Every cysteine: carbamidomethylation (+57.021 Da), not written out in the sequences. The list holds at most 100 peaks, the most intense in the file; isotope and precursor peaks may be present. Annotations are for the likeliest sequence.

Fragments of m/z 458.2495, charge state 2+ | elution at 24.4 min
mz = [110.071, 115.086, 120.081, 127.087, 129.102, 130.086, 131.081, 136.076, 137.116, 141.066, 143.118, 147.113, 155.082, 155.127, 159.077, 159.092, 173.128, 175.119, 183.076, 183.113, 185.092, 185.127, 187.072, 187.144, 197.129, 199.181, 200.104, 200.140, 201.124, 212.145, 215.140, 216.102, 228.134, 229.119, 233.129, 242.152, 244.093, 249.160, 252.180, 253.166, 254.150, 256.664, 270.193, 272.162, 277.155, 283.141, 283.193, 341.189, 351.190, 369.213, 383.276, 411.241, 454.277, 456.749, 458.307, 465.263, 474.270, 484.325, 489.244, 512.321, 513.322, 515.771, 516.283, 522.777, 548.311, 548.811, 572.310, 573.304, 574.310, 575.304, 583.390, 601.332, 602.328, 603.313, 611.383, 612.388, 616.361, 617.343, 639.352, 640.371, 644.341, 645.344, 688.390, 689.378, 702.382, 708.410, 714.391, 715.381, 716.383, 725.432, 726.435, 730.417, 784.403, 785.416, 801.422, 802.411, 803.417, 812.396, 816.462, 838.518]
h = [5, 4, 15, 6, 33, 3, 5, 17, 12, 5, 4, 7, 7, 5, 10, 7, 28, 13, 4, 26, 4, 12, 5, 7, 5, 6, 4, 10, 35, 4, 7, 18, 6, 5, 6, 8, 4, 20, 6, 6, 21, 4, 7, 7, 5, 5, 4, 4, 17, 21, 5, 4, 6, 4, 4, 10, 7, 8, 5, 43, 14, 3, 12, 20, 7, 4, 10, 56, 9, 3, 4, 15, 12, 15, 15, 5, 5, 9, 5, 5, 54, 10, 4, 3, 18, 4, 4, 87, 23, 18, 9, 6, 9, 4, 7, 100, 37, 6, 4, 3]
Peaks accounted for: 185.127 y1 +R(+10); 369.213 y3 +PS; 516.283 y4 +F; 573.304 y5 +G; 715.381 y7 +AA; 802.411 y8 +S; 201.124 b2 +IS; 272.162 b3 +A; 644.341 b7; 784.403 y8-H2O; 183.113 b2-H2O; 254.150 b3-H2O; 173.128 a2; 131.081 internal SA-CO; 141.066 internal SA-H2O; 159.077 internal SA; 185.092 internal PS; 200.104 internal AAG; 120.081 Imm-F; 574.310 y5 isotope; 645.344 b7 isotope; 716.383 y7 isotope; 803.417 y8 isotope
Peptide call: ISAAGFPSR(+10)
Conf.: secure, 99%
Elemental formula: C34[13C]6H64N8[15N]4O12
Calculated monoisotopic mass: 914.4849 Da
Precursor error: -0.5 ppm
Share of listed intensity explained: 48%
Bond coverage: 8 of 8
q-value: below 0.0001
Protein match: Unconventional myosin-Va (MYO5A, Q9Y4I1)
Position in protein: 692-700
Organism: Homo sapiens
Measured neutral mass: 914.484 Da
Order not fixed by the main ion series: none

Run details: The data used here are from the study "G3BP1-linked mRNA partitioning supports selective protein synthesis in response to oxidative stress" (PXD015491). This one is from Homo sapiens. Sample conditions: strain: PC-3; material: cells; extract: streptavidin pull-down of APEX-biotinylated proteins; silac mix: light empty-vector APEX control and heavy APEX-G3BP1. The sample was digested using trypsin. Fragmentation was carried out by HCD, with Orbitrap Fusion Lumos as the instrument.